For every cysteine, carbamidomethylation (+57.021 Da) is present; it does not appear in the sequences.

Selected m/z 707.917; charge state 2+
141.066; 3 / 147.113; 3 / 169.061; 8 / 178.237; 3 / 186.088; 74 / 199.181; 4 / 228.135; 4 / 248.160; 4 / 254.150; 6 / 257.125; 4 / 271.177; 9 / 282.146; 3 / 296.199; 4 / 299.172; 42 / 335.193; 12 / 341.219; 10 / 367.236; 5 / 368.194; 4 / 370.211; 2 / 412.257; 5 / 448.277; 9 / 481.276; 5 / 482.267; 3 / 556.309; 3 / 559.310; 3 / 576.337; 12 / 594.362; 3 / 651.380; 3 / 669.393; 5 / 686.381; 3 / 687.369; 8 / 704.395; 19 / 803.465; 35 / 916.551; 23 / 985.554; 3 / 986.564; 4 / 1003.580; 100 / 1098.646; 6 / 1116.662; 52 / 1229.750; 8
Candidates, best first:
* ANILSLVQQLSTK | high, 99%
PTMs: none | Share of listed intensity explained: 90% | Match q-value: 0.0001 | Protein: Ribosomal L1 domain-containing protein CG13096 (LOC113492171, A0A7E5VAL6) | Organism: Trichoplusia ni | Observed mass: 1413.819 Da
Fragment ions:
1003.580 y9
186.088 b2
1116.662 y10
299.172 b3
803.465 y7
916.551 y8
704.395 y6
335.193 y3
576.337 y5
341.219 int. NIL
448.277 y4
271.177 a3
169.061 b2-17
687.369 y6-17
1229.750 y11
1098.646 y10-18
412.257 b4
481.276 b5-18
257.125 int. QQ
248.160 y2
228.135 int. NI
147.113 y1
594.362 b6-18
559.310 y5-17
282.146 b3-17
686.381 y6-18
370.211 int. QQL

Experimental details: Organisms in this study: Spodoptera frugiperda and Trichoplusia ni. Sample details: strain: High Five; material: cells; extract: tryptic peptides, high pH reversed-phase prefractionated; method: MaxQuant Andromeda peak list, HCD FTMS. Peptides were generated by digestion with trypsin. Processing: isotope clusters collapsed and converted to charge 1; other peaks left as measured.